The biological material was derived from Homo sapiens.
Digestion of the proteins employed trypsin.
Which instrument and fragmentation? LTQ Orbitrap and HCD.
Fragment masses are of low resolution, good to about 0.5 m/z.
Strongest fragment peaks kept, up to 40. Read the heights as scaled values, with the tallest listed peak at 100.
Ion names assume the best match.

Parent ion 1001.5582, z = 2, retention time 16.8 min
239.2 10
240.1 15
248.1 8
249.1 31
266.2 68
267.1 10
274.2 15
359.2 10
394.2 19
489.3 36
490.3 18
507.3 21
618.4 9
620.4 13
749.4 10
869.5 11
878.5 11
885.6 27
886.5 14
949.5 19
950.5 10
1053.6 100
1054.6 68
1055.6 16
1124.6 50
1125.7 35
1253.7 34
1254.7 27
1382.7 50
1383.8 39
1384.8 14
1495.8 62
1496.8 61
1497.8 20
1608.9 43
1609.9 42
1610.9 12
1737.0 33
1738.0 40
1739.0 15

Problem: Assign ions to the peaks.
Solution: {"b2-H2O": 248.1, "b2-NH3": 249.1, "b2": 266.2, "y2": 274.2, "b3": 394.2, "b4-H2O": 489.3, "y4 or b4-NH3": 490.3, "b4": 507.3, "y5": 618.4, "b5": 620.4, "b6": 749.4, "b7": 878.5, "y8": 885.6, "y8 isotope": 886.5, "b8": 949.5, "b8 isotope": 950.5, "y10": 1053.6, "y10 isotope": 1054.6, "y11": 1124.6, "y11 isotope": 1125.7, "y12": 1253.7, "y13": 1382.7, "y13 isotope": 1383.8, "b13": 1384.8, "y14": 1495.8, "y14 isotope": 1496.8, "y15": 1608.9, "y15 isotope": 1609.9, "y16": 1737.0, "y16 isotope": 1738.0}

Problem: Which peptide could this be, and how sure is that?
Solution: HQKIIEEAPAPGIKSEVR - high, 99%

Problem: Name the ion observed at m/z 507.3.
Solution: m/z 507.3 is b4: the first 4 residues (HQKI), charge 1+.